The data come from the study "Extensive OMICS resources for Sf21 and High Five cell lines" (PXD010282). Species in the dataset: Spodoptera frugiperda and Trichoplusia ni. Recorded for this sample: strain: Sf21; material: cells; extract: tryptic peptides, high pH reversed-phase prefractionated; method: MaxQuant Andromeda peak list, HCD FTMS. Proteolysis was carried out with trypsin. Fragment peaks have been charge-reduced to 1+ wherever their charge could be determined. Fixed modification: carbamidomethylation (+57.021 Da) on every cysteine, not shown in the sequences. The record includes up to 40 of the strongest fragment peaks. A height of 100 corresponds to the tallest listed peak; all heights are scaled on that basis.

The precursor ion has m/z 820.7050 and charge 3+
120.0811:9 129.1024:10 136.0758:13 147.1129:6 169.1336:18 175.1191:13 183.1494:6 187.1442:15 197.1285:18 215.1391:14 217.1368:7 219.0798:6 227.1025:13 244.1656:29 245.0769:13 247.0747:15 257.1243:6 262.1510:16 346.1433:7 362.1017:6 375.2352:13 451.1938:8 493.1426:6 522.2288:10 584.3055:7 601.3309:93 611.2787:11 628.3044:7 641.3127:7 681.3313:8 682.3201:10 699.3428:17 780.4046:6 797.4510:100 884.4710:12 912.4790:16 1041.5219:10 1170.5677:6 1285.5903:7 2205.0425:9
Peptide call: QQQTAAAVMDMDEEDPVPEISR
Probability: 0.99
Alternatives: nothing close
Mods: none; Molecular formula: C100H162N28O40S2; Share of listed intensity explained: 74%; Bonds covered: 12 of 21; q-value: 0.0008; Observed mass: 2459.093 Da; Order not fixed by the main ion series: Q3-A6, V8-M11, P16-V17, P18-E19
Assigned peaks: y1 = 175.1191 | y2 = 262.1510 | y3 = 375.2352 | y5 = 601.3309 | y7 = 797.4510 | y8 = 912.4790 | y9 = 1041.5219 | y10 = 1170.5677 | y11 = 1285.5903 | b2 = 257.1243 | b6 = 628.3044 | b7 = 699.3428 | y5-NH3 = 584.3055 | b6-NH3 = 611.2787 | b7-H2O = 681.3313 | b7-NH3 = 682.3201 | b8-H2O = 780.4046 | internal-PV-CO = 169.1336 | internal-PV = 197.1285 | internal-MD-CO = 219.0798 | internal-PE = 227.1025 | internal-DE = 245.0769 | internal-MD = 247.0747 | internal-VMD = 346.1433 | internal-DMD = 362.1017 | internal-MDMD = 493.1426